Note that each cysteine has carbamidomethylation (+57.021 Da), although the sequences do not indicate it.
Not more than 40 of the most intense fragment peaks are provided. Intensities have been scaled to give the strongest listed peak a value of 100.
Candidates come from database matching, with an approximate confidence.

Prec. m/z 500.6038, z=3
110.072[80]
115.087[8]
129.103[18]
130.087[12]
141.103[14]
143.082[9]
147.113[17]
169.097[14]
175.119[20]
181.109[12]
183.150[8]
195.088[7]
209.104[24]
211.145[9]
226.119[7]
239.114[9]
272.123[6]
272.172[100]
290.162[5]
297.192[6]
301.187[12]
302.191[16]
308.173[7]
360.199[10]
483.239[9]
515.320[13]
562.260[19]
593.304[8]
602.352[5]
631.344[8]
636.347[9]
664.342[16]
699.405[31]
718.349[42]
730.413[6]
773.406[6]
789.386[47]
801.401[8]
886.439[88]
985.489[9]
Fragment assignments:
mz,ion
110.072,imm(H)
699.405,y7
209.104,b2
129.103,y1-H2O
147.113,y1
664.342,b7
515.320,y5
130.087,y1-NH3
181.109,a2
636.347,a7
985.489,b10
801.401,b8
593.304,b6
308.173,b3
773.406,a8
290.162,b3-H2O
602.352,y6
Putative peptide: HAVVEGAHPSPLSAK
Est. probability: 99%
Could also be: nothing close
PTMs: none
Chemical formula: C66H106N20O20
Mass error: +0.2 ppm
Bond coverage: 8 of 14
Organism: Streptomyces rimosus
Observed mass: 1498.790 Da
Order not fixed by the main ion series: H1-A2, V4-G6, P11-A14

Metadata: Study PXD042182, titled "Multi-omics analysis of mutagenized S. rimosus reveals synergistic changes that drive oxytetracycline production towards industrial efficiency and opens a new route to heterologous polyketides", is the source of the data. This one is from Streptomyces rimosus subsp. rimosus. Experimental condition: material: cells. Proteolytic enzyme: trypsin. Recorded on Q Exactive HF. Fragment m/z values are singly charged equivalents where a charge could be assigned, and as recorded otherwise.